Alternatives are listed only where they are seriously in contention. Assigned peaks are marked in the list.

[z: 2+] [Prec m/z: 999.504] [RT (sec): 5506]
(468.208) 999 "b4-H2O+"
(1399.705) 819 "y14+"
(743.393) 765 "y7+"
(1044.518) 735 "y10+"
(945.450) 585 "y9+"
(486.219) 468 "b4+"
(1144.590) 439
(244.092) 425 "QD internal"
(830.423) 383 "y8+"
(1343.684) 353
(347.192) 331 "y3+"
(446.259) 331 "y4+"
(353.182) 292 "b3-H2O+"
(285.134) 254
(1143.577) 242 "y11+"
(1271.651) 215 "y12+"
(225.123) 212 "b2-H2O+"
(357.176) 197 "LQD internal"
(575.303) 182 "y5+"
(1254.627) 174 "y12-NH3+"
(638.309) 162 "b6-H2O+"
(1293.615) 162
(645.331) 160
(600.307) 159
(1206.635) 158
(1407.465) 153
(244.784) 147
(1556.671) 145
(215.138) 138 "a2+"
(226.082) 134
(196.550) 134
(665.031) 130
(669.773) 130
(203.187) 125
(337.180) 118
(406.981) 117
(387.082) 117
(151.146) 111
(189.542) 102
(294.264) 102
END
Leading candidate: ELQDIGAQVVDSPAEVAEK
Certainty: near certain
Could also be: none
PTMs: none
Theoretical neutral mass: 1996.9953 Da
Bonds covered: 11 of 18
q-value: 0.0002
Organism: Sparus aurata
Measured neutral mass: 1996.993 Da

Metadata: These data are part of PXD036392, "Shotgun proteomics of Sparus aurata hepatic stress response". The sample was prepared from Sparus aurata. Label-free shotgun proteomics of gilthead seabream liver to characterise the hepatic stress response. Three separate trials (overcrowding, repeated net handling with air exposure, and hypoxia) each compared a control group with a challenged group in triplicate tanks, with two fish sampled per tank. Protein cleavage by trypsin. The instrument used was Q Exactive.